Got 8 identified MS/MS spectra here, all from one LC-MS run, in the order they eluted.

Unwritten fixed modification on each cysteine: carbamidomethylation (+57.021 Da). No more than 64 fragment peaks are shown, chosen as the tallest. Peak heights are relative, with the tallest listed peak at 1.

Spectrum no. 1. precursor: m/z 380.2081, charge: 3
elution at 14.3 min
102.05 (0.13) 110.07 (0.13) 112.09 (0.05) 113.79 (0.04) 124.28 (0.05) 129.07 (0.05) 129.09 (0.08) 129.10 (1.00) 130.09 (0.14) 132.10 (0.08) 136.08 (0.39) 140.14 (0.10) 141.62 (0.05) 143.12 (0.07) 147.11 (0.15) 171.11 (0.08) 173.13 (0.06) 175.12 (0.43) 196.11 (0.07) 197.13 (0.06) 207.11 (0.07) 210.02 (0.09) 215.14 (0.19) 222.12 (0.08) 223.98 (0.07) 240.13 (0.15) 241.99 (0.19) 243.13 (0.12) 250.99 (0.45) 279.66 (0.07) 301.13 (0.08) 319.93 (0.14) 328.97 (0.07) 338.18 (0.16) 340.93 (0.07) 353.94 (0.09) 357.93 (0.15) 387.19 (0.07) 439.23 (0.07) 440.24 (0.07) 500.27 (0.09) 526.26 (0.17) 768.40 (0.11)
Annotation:
mz,ion
175.12,y1 +R
338.18,y2 +Y
439.23,y3 +T
526.26,y4 +S
768.40,y6 +EI
243.13,b2 +LE
500.27,b4 +KE
440.24,y7-NH3(2+)
215.14,a2
387.19,EKE internal
102.05,Imm-E
112.09,Imm-R-NH3
136.08,Imm-Y
Proposed sequence: LEKEISTYR
Est. probability: 0.99
Bond coverage: 7 of 8

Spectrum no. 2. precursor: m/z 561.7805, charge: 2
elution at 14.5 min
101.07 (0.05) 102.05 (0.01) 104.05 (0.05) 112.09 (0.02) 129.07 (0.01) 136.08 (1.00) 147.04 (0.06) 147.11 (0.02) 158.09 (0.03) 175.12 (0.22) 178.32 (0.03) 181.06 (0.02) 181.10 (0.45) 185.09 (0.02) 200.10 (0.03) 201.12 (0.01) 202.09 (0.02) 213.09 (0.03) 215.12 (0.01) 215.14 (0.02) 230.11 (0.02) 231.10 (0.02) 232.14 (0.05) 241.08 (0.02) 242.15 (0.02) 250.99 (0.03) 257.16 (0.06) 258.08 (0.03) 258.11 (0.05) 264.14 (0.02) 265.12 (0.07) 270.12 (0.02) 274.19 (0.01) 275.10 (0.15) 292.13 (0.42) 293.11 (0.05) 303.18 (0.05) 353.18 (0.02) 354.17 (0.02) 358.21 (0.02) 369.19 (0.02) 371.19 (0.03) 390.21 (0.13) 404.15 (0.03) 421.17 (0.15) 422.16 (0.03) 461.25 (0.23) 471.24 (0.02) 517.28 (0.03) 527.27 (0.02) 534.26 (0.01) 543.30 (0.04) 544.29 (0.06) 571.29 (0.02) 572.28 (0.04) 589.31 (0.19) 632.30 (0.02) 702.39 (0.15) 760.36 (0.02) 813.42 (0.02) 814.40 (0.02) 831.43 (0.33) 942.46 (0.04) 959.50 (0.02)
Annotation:
mz,ion
175.12,y1 +R
232.14,y2 +G
303.18,y3 +A
390.21,y4 +S
461.25,y5 +A
589.31,y6 +Q
702.39,y7 +L
831.43,y8 +E
292.13,b2 +YQ
421.17,b3 +E
534.26,b4 +L
158.09,y1-NH3
215.12,y2-NH3
571.29,y6-H2O
572.28,y6-NH3
813.42,y8-H2O
814.40,y8-NH3
942.46,y9-NH3
471.24,y9-H2O(2+)
275.10,b2-NH3
404.15,b3-NH3
264.14,a2
129.07,AG internal
200.10,QA internal
230.11,ASA internal
242.15,LQ internal
258.11,QE internal
353.18,QEL-H2O internal
371.19,QEL internal
101.07,Imm-Q
102.05,Imm-E
112.09,Imm-R-NH3
136.08,Imm-Y
Proposed sequence: YQELQASAGR
Est. probability: 0.99
Bond coverage: 8 of 9
Source protein: Keratin, type II cytoskeletal 8 (krt8.L, A0A974DRN8)

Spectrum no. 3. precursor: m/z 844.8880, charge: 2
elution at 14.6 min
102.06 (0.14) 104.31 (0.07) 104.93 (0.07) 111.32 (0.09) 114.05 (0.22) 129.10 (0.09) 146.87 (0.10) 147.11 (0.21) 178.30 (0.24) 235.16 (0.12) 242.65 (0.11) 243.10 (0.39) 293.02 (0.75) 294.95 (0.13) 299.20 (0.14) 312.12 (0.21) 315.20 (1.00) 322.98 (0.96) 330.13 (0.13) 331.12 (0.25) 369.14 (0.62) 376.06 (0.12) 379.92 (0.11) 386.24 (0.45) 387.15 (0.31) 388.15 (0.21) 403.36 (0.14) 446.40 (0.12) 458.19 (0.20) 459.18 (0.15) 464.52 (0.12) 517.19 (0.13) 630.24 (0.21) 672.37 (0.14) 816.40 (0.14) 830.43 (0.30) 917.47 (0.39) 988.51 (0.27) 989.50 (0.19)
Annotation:
mz,ion
147.11,y1 +K
315.20,y3 +PA
386.24,y4 +A
672.37,y7 +TGQ
830.43,y9 +GT
917.47,y10 +S
988.51,y11 +A
114.05,b1 +(+42.01)-A
243.10,b2 +E
330.13,b3 +S
387.15,b4 +G
458.19,b5 +A
630.24,b7 +DG
129.10,y1-H2O
312.12,b3-H2O
369.14,b4-H2O
331.12,SGAD internal
102.06,Imm-E
Proposed sequence: (+42.01)-AESGADGAASGTTGQAPAK
Est. probability: 0.99
Bond coverage: 13 of 18

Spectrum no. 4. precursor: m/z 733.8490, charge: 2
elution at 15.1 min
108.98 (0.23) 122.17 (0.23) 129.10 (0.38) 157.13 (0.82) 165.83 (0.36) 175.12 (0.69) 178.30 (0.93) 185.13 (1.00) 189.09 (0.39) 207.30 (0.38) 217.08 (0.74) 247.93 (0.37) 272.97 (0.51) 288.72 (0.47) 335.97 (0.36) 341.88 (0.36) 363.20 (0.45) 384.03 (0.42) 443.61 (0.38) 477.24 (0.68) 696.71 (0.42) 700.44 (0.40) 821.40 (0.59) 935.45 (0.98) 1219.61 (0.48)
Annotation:
mz,ion
175.12,y1 +R
363.20,y3 +ST
477.24,y4 +N
821.40,y8
935.45,y9 +N
185.13,b2 +LA
157.13,a2
189.09,ST internal
217.08,SE internal
Proposed sequence: LASEMNSSAVNSTR
Est. probability: 0.90
Bond coverage: 6 of 13

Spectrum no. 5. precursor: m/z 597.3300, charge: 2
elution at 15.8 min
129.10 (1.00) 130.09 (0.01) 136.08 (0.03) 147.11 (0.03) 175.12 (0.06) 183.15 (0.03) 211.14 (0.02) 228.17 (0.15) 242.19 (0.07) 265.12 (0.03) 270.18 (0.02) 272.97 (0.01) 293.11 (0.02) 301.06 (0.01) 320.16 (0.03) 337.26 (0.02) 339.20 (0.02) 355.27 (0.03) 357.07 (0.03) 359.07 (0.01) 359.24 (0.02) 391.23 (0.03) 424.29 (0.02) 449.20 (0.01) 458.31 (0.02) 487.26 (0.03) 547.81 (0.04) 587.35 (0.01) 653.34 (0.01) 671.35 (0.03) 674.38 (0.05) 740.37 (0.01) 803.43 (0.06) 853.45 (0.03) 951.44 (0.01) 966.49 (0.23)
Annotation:
mz,ion
175.12,y1 +R
359.24,y3 +AI
458.31,y4 +V
587.35,y5 +E
674.38,y6 +S
803.43,y7 +E
966.49,y8 +Y
228.17,b2 +VK
391.23,b3 +Y
211.14,b2-NH3
136.08,Imm-Y
Proposed sequence: VKYESEVAIR
Est. probability: 0.99
Bond coverage: 7 of 9

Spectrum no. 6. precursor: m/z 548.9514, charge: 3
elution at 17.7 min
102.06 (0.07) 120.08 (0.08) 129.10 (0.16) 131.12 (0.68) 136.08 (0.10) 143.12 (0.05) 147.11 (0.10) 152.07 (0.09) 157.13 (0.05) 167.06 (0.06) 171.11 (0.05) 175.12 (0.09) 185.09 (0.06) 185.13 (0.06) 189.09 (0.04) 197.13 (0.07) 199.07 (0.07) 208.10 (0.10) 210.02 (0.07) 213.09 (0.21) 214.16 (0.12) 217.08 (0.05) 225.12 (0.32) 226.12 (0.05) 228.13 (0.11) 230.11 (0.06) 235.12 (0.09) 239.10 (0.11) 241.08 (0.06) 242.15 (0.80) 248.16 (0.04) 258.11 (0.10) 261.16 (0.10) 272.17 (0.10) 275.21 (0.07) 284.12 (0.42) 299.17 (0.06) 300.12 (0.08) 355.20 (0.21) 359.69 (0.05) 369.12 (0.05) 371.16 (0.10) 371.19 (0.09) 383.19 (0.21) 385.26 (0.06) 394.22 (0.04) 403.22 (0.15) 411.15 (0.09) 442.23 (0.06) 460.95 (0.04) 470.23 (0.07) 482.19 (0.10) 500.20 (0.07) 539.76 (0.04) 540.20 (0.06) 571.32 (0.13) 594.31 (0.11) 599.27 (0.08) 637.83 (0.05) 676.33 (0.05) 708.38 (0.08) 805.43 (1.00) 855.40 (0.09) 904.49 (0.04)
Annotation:
mz,ion
175.12,y1 +R
272.17,y2 +P
385.26,y3 +L
571.32,y5 +GE
708.38,y6 +H
805.43,y7 +P
403.22,y7(2+)
904.49,y8 +V
594.31,y11(2+) +PDA
637.83,y12(2+) +S
242.15,b2 +LQ
371.19,b3 +E
394.22,y7-H2O(2+)
225.12,b2-NH3
214.16,a2
284.12,PDA internal
300.12,SPD internal
371.16,SPDA internal
383.19,PDAV internal
102.06,Imm-E
Proposed sequence: LQESPDAVPHGELPR
Est. probability: 0.99
Bond coverage: 10 of 14

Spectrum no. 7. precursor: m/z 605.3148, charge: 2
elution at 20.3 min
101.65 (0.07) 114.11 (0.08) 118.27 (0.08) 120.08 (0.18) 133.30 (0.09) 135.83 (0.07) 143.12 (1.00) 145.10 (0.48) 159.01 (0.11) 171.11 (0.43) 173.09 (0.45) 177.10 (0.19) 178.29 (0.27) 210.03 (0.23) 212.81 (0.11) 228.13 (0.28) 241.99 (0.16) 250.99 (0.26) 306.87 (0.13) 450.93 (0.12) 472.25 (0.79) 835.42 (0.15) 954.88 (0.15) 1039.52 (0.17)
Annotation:
mz,ion
472.25,y4
1039.52,y9
171.11,b2 +AV
228.13,b3 +G
835.42,b8
143.12,a2
120.08,Imm-F
Proposed sequence: AVGFSYIPNNK
Est. probability: 0.90
Bond coverage: 4 of 10

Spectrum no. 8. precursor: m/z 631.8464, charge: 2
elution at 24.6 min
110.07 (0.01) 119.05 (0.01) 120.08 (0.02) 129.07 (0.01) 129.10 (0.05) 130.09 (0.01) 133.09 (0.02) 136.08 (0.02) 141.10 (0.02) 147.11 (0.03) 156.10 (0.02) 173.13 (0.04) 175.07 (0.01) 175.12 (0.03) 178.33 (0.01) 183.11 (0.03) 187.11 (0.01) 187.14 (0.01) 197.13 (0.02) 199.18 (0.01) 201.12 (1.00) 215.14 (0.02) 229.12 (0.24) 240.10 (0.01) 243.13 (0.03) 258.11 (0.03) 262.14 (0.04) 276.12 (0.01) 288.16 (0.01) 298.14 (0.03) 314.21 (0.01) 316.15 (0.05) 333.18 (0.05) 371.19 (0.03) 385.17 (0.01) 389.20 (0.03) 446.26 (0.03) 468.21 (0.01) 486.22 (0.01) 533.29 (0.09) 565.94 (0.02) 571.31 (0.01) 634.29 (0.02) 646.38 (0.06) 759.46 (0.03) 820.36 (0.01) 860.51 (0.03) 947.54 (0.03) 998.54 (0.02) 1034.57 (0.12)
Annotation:
mz,ion
147.11,y1 +K
262.14,y2 +D
333.18,y3 +A
446.26,y4 +L
533.29,y5 +S
646.38,y6 +I
759.46,y7 +L
860.51,y8 +T
947.54,y9 +S
1034.57,y10 +S
229.12,b2 +DI
316.15,b3 +S
129.10,y1-H2O
130.09,y1-NH3
298.14,b3-H2O
385.17,b4-H2O
486.22,b5-H2O
201.12,a2
288.16,a3
175.07,SS internal
187.14,TL-CO internal
197.13,TL-H2O internal
215.14,TL internal
258.11,SST-H2O internal
276.12,SST internal
314.21,LIS internal
389.20,ISST internal
Proposed sequence: DISSTLISLADK
Est. probability: 0.99
Bond coverage: 10 of 11

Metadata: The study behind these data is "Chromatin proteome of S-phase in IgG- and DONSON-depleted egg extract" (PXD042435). Organism: Xenopus laevis. Sample conditions: material: egg extract replicating chromatin; fraction: band 08. Enzymatic digestion was performed using trypsin. Measurements were performed with Orbitrap Fusion Lumos as the instrument.